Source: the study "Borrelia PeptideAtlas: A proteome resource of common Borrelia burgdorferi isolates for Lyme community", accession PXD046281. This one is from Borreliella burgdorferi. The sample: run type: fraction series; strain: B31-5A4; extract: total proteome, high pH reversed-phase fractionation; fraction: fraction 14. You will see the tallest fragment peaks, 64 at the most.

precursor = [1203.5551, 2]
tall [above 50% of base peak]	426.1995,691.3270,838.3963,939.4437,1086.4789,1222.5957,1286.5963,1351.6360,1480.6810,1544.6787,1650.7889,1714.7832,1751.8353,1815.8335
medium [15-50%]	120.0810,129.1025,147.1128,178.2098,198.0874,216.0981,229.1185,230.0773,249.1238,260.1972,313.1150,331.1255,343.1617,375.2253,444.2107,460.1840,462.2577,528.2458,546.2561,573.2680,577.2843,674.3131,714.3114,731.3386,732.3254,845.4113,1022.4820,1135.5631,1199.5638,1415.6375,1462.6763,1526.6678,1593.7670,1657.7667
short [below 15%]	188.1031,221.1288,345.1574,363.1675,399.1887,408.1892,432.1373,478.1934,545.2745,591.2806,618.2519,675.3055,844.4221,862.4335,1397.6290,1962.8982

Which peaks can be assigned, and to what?
immonium F (120.0810), y1-H2O (129.1025), y1 (147.1128), int NT-CO (188.1031), int NT-H2O (198.0874), int NT (216.0981), int TF-CO (221.1288), b2 (229.1185), int DN (230.0773), int TF (249.1238), y2 (260.1972), int DNT-H2O (313.1150), int DNT (331.1255), b3 (343.1617), int NTF-H2O (345.1574), int NTF (363.1675), y3 (375.2253), b4-H2O (426.1995), int NDSD (432.1373), b4 (444.2107), y4 (462.2577), int DNTF (478.1934), b5-H2O (573.2680), y5 (577.2843), b5 (591.2806), b6-H2O (674.3131), b6-NH3 (675.3055), y6 (691.3270), b7-H2O (731.3386), b7-NH3 (732.3254), y7 (838.3963), b8-H2O (844.4221), b8-NH3 (845.4113), b8 (862.4335), y8 (939.4437), y9-CH4SO (1022.4820), y9 (1086.4789), y10-CH4SO (1135.5631), y10 (1199.5638), y11-CH4SO (1222.5957), y11 (1286.5963), y12-CH4SO (1351.6360), y12-H2O (1397.6290), y12 (1415.6375), y13-CH4SO (1480.6810), y13-H2O (1526.6678), y13 (1544.6787), y14-CH4SO (1593.7670), y15-CH4SO (1650.7889), y14 (1657.7667), y15 (1714.7832), y16-CH4SO (1751.8353), y16 (1815.8335), y17 (1962.8982)

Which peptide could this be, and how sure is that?
LDNTFTGIEESLM[Oxidation]TFNDSDLK, 99%

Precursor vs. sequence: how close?
m/z calculated: 1203.5545. Resulting error: +0.5 ppm.

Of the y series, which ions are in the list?
y1, y2, y3, y4, y5, y6, y7, y8, y9, y10, y11, y12, y13, y14, y15, y16 and y17.